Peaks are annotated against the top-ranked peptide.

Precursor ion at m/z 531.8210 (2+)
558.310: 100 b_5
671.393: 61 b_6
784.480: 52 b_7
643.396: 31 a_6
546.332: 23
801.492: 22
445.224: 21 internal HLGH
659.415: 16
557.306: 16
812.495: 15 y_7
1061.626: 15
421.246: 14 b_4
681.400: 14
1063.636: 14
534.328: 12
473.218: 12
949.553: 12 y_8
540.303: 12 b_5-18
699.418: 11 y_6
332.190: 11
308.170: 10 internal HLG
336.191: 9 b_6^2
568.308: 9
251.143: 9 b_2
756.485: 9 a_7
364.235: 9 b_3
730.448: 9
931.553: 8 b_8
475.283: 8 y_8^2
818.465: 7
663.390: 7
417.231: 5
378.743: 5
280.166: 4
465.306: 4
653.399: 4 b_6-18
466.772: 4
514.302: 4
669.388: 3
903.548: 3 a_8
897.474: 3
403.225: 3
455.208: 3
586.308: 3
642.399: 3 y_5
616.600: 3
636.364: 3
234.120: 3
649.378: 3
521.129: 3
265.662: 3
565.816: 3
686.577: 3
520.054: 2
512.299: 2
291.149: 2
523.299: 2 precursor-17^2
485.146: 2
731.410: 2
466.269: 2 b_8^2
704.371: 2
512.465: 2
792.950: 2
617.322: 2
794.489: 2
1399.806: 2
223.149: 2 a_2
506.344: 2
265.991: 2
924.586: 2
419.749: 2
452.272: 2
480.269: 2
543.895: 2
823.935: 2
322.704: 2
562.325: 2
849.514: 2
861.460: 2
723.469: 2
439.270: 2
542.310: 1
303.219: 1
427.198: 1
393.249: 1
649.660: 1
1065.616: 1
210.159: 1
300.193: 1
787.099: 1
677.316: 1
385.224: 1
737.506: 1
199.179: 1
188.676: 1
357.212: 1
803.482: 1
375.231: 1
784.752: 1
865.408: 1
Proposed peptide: IHLGHILFL
Assignment confidence: 0.99
Mods: none
Theoretical neutral mass: 1061.6386 Da
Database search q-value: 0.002
Neutral mass: 1061.627 Da
Residues the ladder does not order: none

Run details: Biological source: Homo sapiens. No enzymatic digestion preceded the measurement of these peptides. The spectra were recorded on Bruker Daltonics timsTOF series.